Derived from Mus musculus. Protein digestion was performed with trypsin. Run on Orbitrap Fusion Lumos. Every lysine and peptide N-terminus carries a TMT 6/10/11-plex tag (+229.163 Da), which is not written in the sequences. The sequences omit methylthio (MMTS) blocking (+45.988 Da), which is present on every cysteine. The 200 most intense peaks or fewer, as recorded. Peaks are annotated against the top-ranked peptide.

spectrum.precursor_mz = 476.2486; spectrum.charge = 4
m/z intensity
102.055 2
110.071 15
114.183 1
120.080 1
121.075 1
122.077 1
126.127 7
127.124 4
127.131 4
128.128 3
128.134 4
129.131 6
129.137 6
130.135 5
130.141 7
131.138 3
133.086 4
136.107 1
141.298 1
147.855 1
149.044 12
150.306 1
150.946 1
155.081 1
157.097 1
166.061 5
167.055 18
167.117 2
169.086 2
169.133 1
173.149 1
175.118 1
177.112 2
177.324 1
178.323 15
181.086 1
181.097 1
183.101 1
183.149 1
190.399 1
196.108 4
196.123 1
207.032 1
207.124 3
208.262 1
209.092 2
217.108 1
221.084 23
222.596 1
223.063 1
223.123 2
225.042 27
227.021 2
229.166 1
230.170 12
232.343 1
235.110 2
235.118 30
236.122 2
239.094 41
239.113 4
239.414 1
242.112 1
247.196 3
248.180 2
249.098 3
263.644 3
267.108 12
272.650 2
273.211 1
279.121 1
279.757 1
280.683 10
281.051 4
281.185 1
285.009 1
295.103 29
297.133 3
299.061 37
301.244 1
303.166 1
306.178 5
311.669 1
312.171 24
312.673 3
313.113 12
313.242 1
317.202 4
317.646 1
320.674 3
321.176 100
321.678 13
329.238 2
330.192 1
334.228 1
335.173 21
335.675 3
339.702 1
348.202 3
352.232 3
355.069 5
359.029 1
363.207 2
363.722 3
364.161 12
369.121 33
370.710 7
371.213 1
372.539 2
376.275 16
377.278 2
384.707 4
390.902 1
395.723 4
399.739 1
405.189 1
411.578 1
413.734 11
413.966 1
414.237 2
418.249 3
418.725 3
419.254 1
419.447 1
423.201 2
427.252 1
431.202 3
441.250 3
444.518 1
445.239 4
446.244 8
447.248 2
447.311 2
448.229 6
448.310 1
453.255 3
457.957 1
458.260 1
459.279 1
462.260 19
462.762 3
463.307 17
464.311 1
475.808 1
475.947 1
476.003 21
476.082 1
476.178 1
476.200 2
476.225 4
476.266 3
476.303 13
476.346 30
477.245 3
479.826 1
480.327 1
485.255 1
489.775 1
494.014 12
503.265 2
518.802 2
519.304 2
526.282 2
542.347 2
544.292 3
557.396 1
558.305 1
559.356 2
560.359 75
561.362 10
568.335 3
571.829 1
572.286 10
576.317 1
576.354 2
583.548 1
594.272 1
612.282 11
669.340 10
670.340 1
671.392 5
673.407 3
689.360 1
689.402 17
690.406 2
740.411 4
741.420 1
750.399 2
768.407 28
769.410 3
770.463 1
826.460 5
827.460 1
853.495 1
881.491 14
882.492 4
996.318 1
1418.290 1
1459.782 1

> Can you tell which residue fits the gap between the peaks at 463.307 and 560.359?
They sit 97.052 apart, and that matches proline (P) (residue mass 97.053).

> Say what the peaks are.
  102.055 imm(E)
  110.071 imm(H)
  126.127 tag reporter
  127.124 tag reporter
  127.131 tag reporter
  128.128 tag reporter
  128.134 tag reporter
  129.131 tag reporter
  129.137 tag reporter
  130.135 tag reporter
  130.141 tag reporter
  131.138 tag reporter
  230.170 cleaved tag
  280.683 y3^2+
  281.185 y3^2+ iso1
  317.202 b1
  348.202 int(LPH)
  364.161 int(PHE)
  376.275 y1
  377.278 y1 iso1
  411.578 y9^3+
  413.734 y5^2+
  414.237 y5^2+ iso1
  418.249 a2
  419.254 a2 iso1
  446.244 b2
  447.248 b2 iso1
  453.255 y6-18^2+
  462.260 y6^2+
  462.762 y6^2+ iso1
  463.307 y2
  464.311 y2 iso1
  477.245 int(LPHE)
  485.255 b3-18
  503.265 b3
  518.802 y7^2+
  519.304 y7^2+ iso1
  542.347 y3-18
  558.305 b9-98^2+
  560.359 y3
  561.362 y3 iso1
  568.335 y8^2+
  572.286 b4-98
  669.340 b5-98
  670.340 b5-98 iso1
  671.392 y4-18
  689.402 y4
  690.406 y4 iso1
  768.407 b6-98
  769.410 b6-98 iso1
  826.460 y5
  827.460 y5 iso1
  881.491 b7-98
  882.492 b7-98 iso1

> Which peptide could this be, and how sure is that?
SEGS[Phospho]PVLPHEPSK
Certainty: almost certain, 99%
Other contenders: none found

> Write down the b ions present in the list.
b1, b2 and b3.

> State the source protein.
Traf2 and NCK-interacting protein kinase (Tnik, P83510), residues 737 to 749.

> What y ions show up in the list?
y1, y2, y3, y4, y5, y6, y7, y8 and y9.